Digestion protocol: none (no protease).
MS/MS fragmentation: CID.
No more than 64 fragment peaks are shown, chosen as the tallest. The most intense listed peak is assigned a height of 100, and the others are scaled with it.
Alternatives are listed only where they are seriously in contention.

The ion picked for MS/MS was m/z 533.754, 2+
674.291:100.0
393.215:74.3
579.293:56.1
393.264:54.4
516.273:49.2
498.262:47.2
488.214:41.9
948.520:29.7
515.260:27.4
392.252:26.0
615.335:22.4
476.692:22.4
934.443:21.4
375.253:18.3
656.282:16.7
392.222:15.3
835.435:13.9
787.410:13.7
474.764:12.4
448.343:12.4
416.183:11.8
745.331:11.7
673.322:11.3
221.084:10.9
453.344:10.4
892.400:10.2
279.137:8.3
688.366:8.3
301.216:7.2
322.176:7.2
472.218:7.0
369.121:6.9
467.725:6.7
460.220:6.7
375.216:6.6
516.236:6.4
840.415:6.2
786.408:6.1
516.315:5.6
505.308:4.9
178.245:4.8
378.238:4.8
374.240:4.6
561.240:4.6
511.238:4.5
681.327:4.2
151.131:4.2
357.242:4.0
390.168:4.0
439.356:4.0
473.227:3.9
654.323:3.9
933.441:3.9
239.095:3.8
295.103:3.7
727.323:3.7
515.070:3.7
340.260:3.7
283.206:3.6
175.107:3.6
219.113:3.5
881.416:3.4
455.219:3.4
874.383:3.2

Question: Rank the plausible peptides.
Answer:
1. SVDWWAFGV: 0.99

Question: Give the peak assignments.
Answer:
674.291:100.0 [b5]
393.215:74.3 [y4]
579.293:56.1 [y5]
393.264:54.4 [unassigned]
516.273:49.2 [unassigned]
498.262:47.2 [unassigned]
488.214:41.9 [b4]
948.520:29.7 [unassigned]
515.260:27.4 [unassigned]
392.252:26.0 [unassigned]
615.335:22.4 [unassigned]
476.692:22.4 [unassigned]
934.443:21.4 [unassigned]
375.253:18.3 [unassigned]
656.282:16.7 [b5-H2O]
392.222:15.3 [unassigned]
835.435:13.9 [unassigned]
787.410:13.7 [unassigned]
474.764:12.4 [unassigned]
448.343:12.4 [unassigned]
416.183:11.8 [unassigned]
745.331:11.7 [b6]
673.322:11.3 [unassigned]
221.084:10.9 [unassigned]
453.344:10.4 [unassigned]
892.400:10.2 [b7]
279.137:8.3 [unassigned]
688.366:8.3 [unassigned]
301.216:7.2 [unassigned]
322.176:7.2 [y3]
472.218:7.0 [unassigned]
369.121:6.9 [unassigned]
467.725:6.7 [unassigned]
460.220:6.7 [a4]
375.216:6.6 [unassigned]
516.236:6.4 [unassigned]
840.415:6.2 [unassigned]
786.408:6.1 [unassigned]
516.315:5.6 [unassigned]
505.308:4.9 [unassigned]
178.245:4.8 [unassigned]
378.238:4.8 [unassigned]
374.240:4.6 [unassigned]
561.240:4.6 [unassigned]
511.238:4.5 [unassigned]
681.327:4.2 [unassigned]
151.131:4.2 [unassigned]
357.242:4.0 [unassigned]
390.168:4.0 [unassigned]
439.356:4.0 [unassigned]
473.227:3.9 [unassigned]
654.323:3.9 [unassigned]
933.441:3.9 [unassigned]
239.095:3.8 [unassigned]
295.103:3.7 [unassigned]
727.323:3.7 [b6-H2O]
515.070:3.7 [unassigned]
340.260:3.7 [unassigned]
283.206:3.6 [unassigned]
175.107:3.6 [y2]
219.113:3.5 [unassigned]
881.416:3.4 [unassigned]
455.219:3.4 [unassigned]
874.383:3.2 [b7-H2O]
Apparently also in the isolation window: ALMDEILM(ox)L, charge 2, m/z 532.77; its peaks: y2 279.137, y3 392.222, y4 505.308, b6 673.322, b7 786.408, b8 933.441